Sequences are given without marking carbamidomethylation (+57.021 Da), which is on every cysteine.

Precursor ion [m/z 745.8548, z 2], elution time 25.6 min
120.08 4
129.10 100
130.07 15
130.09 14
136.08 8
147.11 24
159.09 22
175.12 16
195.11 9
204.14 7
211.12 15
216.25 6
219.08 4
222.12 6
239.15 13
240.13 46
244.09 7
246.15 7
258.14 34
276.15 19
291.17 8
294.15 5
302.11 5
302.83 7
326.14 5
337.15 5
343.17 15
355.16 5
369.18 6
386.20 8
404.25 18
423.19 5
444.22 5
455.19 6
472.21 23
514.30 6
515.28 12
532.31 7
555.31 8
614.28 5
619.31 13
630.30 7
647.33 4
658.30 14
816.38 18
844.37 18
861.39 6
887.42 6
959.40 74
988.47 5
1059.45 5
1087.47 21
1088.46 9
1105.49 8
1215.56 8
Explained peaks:
y1 147.11
y2 276.15
y3 404.25
y4 532.31
y5 647.33
b3 343.17
b4 472.21
b5 658.30
b6 844.37
b7 959.40
b8 1087.47
b9 1215.56
y1-H2O 129.10
y1-NH3 130.09
y2-H2O 258.14
y4-H2O 514.30
y4-NH3 515.28
y5-NH3 630.30
y6-NH3 816.38
b2-NH3 211.12
b3-NH3 326.14
b4-NH3 455.19
a4 444.22
internal DQ 244.09
internal WD 302.11
internal QKE 386.20
imm W 159.09
Peptide call: ARDEWWDQKEK (confidence 99%)
Chemical formula: C66H95N19O21
Monoisotopic mass: 1489.6950 Da
Cleavages seen: 8 of 10
Protein: Cytochrome bo(3) ubiquinol oxidase subunit 1 (cyoB, B4EU45)
Position in protein: 560-570
Precursor neutral mass: 1489.695 Da
Residues whose order the peaks leave open: A1-D3

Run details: Organisms in this study: Candida albicans and Proteus mirabilis HI4320. Digest: trypsin. For these measurements the instrument was Q Exactive HF.